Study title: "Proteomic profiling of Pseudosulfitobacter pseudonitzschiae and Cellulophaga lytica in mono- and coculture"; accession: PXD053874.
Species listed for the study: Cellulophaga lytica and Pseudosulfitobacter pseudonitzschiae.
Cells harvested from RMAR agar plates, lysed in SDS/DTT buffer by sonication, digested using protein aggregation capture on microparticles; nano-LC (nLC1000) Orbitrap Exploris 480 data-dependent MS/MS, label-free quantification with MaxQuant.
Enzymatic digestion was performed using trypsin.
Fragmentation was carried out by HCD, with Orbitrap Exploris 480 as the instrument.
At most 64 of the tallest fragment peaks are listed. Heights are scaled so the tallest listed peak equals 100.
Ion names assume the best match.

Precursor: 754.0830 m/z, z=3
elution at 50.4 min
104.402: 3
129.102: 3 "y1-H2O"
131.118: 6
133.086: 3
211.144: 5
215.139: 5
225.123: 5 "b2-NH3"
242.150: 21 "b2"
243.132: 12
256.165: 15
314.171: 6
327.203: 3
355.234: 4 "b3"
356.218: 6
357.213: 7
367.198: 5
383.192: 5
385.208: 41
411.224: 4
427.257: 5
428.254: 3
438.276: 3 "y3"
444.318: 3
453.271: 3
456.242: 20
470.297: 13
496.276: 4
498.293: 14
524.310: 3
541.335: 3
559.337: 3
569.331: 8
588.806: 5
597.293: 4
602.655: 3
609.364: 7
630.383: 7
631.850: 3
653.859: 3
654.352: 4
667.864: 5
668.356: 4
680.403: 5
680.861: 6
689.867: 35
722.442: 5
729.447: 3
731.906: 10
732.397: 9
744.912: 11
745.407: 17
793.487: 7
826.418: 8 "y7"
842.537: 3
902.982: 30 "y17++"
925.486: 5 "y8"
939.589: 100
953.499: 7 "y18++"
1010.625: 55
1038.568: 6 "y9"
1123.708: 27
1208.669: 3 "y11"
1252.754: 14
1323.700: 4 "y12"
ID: IQLTPGLDVDGILVAMADKYK (fairly confident)
Monoisotopic mass: 2259.2185 Da | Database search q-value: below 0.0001 | Protein: Phosphoglucosamine mutase (Celly_2816, F0RBI3) | Position in protein: 383-403 | Taxon: Cellulophaga lytica | Measured neutral mass: 2259.227 Da
Apparently also in the isolation window: AAIEIAPLVADIIAK [z=2] - 256.165 (b3), 385.208 (b4), 444.318 (y4), 498.293 (b5), 569.331 (b6), 630.383 (y6), 842.537 (y8), 939.589 (y9), 1010.625 (y10), 1123.708 (y11), 1252.754 (y12)